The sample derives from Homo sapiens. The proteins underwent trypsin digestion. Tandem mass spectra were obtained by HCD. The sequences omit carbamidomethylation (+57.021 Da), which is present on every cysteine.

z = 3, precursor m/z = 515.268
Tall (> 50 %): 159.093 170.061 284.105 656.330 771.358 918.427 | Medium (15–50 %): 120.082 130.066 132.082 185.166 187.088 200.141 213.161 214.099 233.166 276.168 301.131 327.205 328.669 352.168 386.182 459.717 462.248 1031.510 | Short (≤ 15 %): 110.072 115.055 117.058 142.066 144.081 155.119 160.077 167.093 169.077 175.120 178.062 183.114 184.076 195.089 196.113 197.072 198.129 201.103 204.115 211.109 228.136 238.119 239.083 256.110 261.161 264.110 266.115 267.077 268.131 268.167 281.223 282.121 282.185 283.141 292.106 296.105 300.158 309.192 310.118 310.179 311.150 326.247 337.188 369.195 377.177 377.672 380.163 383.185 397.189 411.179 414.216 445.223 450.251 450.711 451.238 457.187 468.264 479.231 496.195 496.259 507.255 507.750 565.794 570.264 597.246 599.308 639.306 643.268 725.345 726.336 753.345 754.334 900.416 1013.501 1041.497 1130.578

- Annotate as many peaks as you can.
    175.120 y1
  276.168 y2
  462.248 y3
  599.308 y4
  300.158 y4++
  656.330 y5
  328.669 y5++
  771.358 y6
  386.182 y6++
  918.427 y7
  459.717 y7++
  1031.510 y8
  1130.578 y9
  565.794 y9++
  301.131 b2
  414.216 b3
  445.223 y3-NH3
  639.306 y5-NH3
  753.345 y6-H2O
  754.334 y6-NH3
  377.177 y6-H2O++
  377.672 y6-NH3++
  900.416 y7-H2O
  450.711 y7-H2O++
  1013.501 y8-H2O
  507.255 y8-H2O++
  507.750 y8-NH3++
  284.105 b2-NH3
  397.189 b3-NH3
  496.259 b4-NH3
  167.093 internal GH-CO
  185.166 internal LV-CO
  195.089 internal GH
  200.141 internal NL-CO
  213.161 internal LV
  228.136 internal NL
  233.166 internal LF-CO
  261.161 internal LF
  310.118 internal N[Deamidated]GH
  326.247 internal LVL
  327.205 internal NLV
  457.187 internal FN[Deamidated]GH
  496.195 internal N[Deamidated]GHW
  110.072 imm(H)
  120.082 imm(F)
  159.093 imm(W)

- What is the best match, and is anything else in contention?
  WNLVLFN[Deamidated]GHWTR 99%

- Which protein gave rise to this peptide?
  Calpain-8 (CAPN8, A6NHC0), residues 356 to 367.

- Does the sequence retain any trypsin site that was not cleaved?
  No.

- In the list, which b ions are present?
  b2 and b3.